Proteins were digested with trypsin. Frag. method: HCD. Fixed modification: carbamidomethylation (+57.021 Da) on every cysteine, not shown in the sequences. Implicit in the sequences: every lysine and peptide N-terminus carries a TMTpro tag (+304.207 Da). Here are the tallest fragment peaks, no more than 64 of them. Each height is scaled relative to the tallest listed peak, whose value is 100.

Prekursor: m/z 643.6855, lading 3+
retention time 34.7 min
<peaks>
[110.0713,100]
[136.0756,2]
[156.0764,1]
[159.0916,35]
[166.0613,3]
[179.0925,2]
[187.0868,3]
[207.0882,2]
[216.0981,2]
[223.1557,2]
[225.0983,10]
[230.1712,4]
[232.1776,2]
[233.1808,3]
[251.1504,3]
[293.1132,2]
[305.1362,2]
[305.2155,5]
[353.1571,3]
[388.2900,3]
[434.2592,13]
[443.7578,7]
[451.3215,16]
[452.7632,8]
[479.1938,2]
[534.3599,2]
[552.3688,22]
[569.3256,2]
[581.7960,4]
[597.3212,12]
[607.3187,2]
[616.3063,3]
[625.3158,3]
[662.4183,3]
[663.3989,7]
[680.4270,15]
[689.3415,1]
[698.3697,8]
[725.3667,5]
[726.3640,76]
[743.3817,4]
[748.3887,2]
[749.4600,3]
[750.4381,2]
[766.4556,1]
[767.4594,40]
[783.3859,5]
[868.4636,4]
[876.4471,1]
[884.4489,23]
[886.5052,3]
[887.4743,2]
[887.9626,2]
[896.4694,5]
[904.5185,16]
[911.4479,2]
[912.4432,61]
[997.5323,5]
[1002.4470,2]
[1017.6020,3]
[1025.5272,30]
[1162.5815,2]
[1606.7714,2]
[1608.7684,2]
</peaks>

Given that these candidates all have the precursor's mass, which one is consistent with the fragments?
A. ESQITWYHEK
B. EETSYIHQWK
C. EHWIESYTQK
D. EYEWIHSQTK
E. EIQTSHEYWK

Chosen: D (EYEWIHSQTK). Per candidate, the matched b and y ions number 3 for A, 3 for B, 5 for C, 16 for D and 3 for E.

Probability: 99%
Annotation:
ion	m/z
y1	451.3215
y2	552.3688
y3	680.4270
y4	767.4594
y5	904.5185
y5++	452.7632
y6	1017.6020
b1	434.2592
b2	597.3212
b3	726.3640
b4	912.4432
b5	1025.5272
b6	1162.5815
b6++	581.7960
b7++	625.3158
b8++	689.3415
y2-H2O	534.3599
y3-H2O	662.4183
y3-NH3	663.3989
y4-NH3	750.4381
y5-H2O	886.5052
y5-H2O++	443.7578
b7-H2O++	616.3063
a2	569.3256
a3	698.3697
a4	884.4489
a5	997.5323
int(HS-H2O)	207.0882
int(SQ)	216.0981
int(IH-CO)	223.1557
int(HS)	225.0983
int(IH)	251.1504
int(YE)	293.1132
int(HSQ)	353.1571
int(YEW)	479.1938
immonium H	110.0713
immonium Y	136.0756
immonium W	159.0916
whole tag	305.2155